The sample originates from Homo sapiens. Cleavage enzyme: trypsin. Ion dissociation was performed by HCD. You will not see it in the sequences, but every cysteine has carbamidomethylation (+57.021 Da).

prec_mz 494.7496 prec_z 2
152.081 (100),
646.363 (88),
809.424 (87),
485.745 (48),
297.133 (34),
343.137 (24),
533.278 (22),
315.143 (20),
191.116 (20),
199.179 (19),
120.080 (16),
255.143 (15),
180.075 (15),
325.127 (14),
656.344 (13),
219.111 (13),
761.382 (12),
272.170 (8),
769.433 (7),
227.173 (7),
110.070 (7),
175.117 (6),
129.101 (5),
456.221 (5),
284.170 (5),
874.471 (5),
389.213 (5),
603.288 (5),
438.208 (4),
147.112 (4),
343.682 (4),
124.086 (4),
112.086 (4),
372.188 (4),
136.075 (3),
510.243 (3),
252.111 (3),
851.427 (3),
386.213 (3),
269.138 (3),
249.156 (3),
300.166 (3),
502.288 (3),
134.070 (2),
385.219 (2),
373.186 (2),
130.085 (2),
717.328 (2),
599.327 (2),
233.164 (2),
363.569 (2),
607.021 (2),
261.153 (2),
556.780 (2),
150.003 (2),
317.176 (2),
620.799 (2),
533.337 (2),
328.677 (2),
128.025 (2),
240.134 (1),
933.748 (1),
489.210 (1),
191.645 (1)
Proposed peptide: (+42.01)-HYIFNPR 99%
Precursor error: -8.1 ppm; Share of listed intensity explained: 70%; Cleavages seen: 6 of 6; Protein: UDP-glucose:glycoprotein glucosyltransferase 1 (UGGT1, Q9NYU2); Location: 229-235; Residues whose order the peaks leave open: none
Peaks accounted for: 110.070 Imm-H | 112.086 Imm-R-NH3 | 120.080 Imm-F | 136.075 Imm-Y | 152.081 a1 | 175.117 y1 | 180.075 b1 | 255.143 y2-NH3 | 272.170 y2 | 315.143 a2 | 325.127 b2-H2O | 343.137 b2 | 386.213 y3 | 438.208 b3-H2O | 456.221 b3 | 485.745 precursor-H2O^2 | 533.278 y4 | 603.288 b4 | 646.363 y5 | 717.328 b5 | 809.424 y6